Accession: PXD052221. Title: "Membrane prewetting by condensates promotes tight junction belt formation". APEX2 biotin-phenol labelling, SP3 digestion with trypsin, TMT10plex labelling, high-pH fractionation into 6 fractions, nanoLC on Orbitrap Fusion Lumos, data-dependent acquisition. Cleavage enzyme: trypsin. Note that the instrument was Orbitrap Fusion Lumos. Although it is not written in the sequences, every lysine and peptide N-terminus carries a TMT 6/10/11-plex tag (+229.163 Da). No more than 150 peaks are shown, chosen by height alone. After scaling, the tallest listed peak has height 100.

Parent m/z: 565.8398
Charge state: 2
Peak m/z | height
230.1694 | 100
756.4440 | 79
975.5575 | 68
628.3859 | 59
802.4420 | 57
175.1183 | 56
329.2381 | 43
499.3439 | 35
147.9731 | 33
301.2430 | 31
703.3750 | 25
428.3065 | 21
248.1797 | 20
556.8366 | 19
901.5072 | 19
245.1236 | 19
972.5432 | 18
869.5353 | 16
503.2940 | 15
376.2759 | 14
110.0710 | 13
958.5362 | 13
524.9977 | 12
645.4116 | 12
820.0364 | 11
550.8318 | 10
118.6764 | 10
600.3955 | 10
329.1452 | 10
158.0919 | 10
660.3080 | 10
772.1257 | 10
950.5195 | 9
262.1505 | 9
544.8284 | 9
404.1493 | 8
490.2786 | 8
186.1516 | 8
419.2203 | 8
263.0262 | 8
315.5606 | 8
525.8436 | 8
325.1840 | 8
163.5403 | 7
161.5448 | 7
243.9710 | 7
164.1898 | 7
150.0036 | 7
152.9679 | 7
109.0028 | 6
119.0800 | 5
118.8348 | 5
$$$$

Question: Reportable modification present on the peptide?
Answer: No, none to report.

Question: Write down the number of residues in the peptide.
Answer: 8 residues in total.

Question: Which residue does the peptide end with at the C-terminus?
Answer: Residue: arginine (R).

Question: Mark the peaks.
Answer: y_1 +R at 175.1183, y_2 +S at 262.1505, y_4 +QL at 503.2940, y_6 +AE at 703.3750, y_7 +V at 802.4420, b_1 +V at 329.2381, b_2 +V at 428.3065, b_3 +A at 499.3439, b_4 +E at 628.3859, b_5 +Q at 756.4440, b_6 +L at 869.5353, y_1-NH3 at 158.0919, y_2-NH3 at 245.1236, a_1 at 301.2430, a_4 at 600.3955, precursor-H2O^2+ at 556.8366, int(AEQ) at 329.1452, whole tag at 230.1694

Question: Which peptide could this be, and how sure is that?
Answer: VVAEQLSR [99%]

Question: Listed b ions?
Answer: b1, b2, b3, b4, b5 and b6.

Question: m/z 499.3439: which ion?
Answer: The ion at m/z 499.3439 is b_3, corresponding to the first 3 residues (VVA), charge 1+.

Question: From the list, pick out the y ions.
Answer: y1, y2, y4, y6 and y7.

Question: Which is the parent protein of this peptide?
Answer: Actin cross-linking family 7 (MACF1, A0A8C0TGK1), residues 1376 to 1383.